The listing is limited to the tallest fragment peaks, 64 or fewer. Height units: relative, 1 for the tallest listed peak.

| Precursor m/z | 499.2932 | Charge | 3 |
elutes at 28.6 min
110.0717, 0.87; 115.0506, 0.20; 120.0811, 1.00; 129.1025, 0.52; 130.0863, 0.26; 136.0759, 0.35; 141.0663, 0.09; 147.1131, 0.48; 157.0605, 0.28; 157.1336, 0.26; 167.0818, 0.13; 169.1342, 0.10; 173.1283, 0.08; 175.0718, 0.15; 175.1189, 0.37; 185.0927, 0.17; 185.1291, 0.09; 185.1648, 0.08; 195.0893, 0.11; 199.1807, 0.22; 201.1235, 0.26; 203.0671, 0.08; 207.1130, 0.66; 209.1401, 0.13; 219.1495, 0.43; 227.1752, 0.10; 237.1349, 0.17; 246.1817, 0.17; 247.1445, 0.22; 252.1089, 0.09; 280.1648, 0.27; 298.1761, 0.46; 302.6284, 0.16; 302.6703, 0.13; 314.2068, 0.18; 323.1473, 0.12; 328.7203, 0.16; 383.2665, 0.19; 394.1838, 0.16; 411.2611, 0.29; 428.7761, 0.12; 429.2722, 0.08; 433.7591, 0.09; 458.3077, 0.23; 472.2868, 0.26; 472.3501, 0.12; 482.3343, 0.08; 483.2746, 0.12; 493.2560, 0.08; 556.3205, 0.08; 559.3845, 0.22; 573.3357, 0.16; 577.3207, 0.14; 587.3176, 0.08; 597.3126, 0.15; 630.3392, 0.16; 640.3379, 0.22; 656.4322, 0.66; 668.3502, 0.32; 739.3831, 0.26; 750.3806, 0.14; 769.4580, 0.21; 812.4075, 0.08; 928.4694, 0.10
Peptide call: VFVHGGAATPSLLVK
How sure: confident
Could also be: none close
Mods: none
Formula: C70H114N18O18
Theoretical neutral mass: 1494.8558 Da
Mass error: +1.3 ppm
Explained intensity: 51%
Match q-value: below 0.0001
Source protein: Acetyl coenzyme A hydrolase transferase (EmuJ_001088400, A0A068YM46)
Position in protein: 93-107
Peak identities: {"imm. H": 110.0717, "imm. F": 120.0811, "y1-H2O": 129.1025, "y1-NH3": 130.0863, "y1": 147.1131, "a2": 219.1495, "y2": 246.1817, "b2": 247.1445, "HGG internal": 252.1089, "PSL-H2O internal": 280.1648, "PSL internal": 298.1761, "SLL internal": 314.2068, "HGGA internal": 323.1473, "y6++": 328.7203, "PSLL internal": 411.2611, "y4": 472.3501, "b4": 483.2746, "y5": 559.3845, "b6": 597.3126, "y6": 656.4322, "b7": 668.3502, "b8": 739.3831}

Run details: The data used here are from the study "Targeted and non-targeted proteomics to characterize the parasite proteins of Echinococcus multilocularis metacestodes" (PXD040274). Origin (species): Echinococcus multilocularis. The sample: material: metacestode vesicle tissue; method: nanoLC C18, Q Exactive, data-dependent label-free. Enzyme used for proteolysis: trypsin. Fragmentation by HCD.